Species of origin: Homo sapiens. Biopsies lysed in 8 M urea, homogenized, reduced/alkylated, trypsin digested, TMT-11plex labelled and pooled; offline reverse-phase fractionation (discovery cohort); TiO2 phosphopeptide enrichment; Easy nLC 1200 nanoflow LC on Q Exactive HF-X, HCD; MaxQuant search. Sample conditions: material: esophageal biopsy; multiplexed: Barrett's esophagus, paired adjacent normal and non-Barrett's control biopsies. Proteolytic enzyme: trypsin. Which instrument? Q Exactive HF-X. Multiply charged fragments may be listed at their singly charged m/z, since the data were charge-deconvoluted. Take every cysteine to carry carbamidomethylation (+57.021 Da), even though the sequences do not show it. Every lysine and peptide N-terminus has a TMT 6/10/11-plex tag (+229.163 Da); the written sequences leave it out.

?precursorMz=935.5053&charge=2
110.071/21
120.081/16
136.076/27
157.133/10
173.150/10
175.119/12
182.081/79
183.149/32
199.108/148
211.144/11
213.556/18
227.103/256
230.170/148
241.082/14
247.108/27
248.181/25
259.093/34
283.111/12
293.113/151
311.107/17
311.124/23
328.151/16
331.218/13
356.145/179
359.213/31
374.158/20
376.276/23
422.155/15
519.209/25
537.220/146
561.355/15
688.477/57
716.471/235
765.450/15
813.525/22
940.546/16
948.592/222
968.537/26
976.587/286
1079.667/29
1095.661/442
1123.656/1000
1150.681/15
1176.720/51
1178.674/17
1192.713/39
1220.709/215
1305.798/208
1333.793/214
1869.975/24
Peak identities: immonium F 120.081, immonium Y 136.076, y1 182.081, internal PI-CO 183.149, internal PE-CO 199.108, internal PI 211.144, internal PE 227.103, cleaved tag 230.170, internal EE-H2O 241.082, internal EE 259.093, y2-H2O 293.113, y2 311.124, a1 331.218, internal PEE 356.145, b1 359.213, y3-H2O 422.155, y4-H2O 519.209, y4 537.220, a2 688.477, b2 716.471, internal KPYF 765.450, b3 813.525, a4 948.592, b4 976.587, a5 1095.661, b5 1123.656, a6 1192.713, b6 1220.709, a7 1305.798, b7 1333.793
Proposed sequence: EKPYFPIPEEY
Assignment confidence: 0.99
Lower-ranked matches: none
Formula: C85[13C]8H134N14[15N]2O24
Precursor error: -0.3 ppm
Matched intensity: 91%
Bonds covered: 9 of 10
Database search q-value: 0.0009
Organism: Homo sapiens
Observed mass: 1868.996 Da